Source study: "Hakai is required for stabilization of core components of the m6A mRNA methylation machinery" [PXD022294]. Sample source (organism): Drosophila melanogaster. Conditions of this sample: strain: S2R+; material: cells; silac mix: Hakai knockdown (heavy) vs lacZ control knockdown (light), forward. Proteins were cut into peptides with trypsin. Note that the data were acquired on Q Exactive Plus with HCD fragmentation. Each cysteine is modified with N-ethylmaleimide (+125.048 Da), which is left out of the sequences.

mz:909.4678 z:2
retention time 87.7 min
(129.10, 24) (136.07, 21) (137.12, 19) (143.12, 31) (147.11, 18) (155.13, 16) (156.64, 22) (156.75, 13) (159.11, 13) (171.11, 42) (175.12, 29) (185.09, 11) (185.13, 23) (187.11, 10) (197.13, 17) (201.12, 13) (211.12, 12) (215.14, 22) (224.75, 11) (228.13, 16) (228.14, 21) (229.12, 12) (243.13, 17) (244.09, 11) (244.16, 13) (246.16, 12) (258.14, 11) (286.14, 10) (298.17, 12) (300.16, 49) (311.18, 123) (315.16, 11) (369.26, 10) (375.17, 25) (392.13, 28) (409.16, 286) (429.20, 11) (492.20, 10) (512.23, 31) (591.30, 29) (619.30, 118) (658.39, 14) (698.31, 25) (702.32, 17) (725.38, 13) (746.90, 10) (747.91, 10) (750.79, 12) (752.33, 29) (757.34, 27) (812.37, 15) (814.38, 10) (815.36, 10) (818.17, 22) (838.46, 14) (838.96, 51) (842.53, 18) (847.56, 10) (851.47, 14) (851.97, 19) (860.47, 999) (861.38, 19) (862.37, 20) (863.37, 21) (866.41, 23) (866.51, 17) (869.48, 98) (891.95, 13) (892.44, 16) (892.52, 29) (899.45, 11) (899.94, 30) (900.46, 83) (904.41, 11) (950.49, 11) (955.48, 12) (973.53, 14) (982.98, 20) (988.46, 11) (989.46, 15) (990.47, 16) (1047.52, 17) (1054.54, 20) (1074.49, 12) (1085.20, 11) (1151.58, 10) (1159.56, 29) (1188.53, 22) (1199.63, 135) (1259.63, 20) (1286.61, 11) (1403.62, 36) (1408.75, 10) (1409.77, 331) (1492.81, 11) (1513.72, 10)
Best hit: ART(ph)PIPEVSEVSSPIR
Reliability: 35%
Could also be: none
Interpreted peaks: [(159.11, "int. VS-CO"), (175.12, "y1"), (185.09, "int. SP"), (187.11, "int. VS"), (201.12, "int. EV-CO"), (211.12, "b2-NH3"), (228.14, "b2"), (229.12, "int. EV"), (298.17, "int. SPI"), (311.18, "b3-H3PO4"), (392.13, "b3-NH3"), (409.16, "b3"), (591.30, "a5"), (619.30, "b5"), (658.39, "y6"), (746.90, "y14-H3PO4(2+)"), (860.47, "prec-H3PO4(2+)"), (900.46, "prec-H2O(2+)"), (973.53, "y9"), (1199.63, "y11"), (1409.77, "y13"), (1492.81, "y14-H3PO4")]